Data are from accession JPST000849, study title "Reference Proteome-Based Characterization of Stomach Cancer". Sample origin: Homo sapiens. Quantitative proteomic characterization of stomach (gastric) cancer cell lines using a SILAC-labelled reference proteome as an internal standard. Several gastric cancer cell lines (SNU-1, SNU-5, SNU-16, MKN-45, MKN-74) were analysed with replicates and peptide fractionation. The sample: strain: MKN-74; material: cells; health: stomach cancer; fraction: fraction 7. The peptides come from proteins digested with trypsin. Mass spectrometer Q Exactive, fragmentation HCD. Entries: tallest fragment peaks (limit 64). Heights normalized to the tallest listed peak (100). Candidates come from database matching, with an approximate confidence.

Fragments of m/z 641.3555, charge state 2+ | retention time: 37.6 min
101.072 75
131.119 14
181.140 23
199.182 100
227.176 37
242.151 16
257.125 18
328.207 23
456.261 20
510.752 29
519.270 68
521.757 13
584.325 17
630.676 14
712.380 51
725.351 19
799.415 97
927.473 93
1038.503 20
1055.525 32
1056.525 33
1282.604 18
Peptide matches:
1. LLQQSGAQQFR[Label:13C(6)] | very strong, 99%
Modifications: a heavy SILAC label on R11
Theoretical neutral mass: 1280.6933 Da
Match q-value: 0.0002
Precursor neutral mass: 1280.696 Da
Order not shown by the fragments: G6-A7
Peak annotations:
101.072 75 imm(Q)
131.119 14 ?
181.140 23 y1
199.182 100 a2
227.176 37 b2
242.151 16 int(LQ)
257.125 18 int(QQ)
328.207 23 y2
456.261 20 y3
510.752 29 ?
519.270 68 y9-H2O^2
521.757 13 ?
584.325 17 y4
630.676 14 ?
712.380 51 y6
725.351 19 ?
799.415 97 y7
927.473 93 y8
1038.503 20 y9-NH3
1055.525 32 y9
1056.525 33 y9 isotope
1282.604 18 ?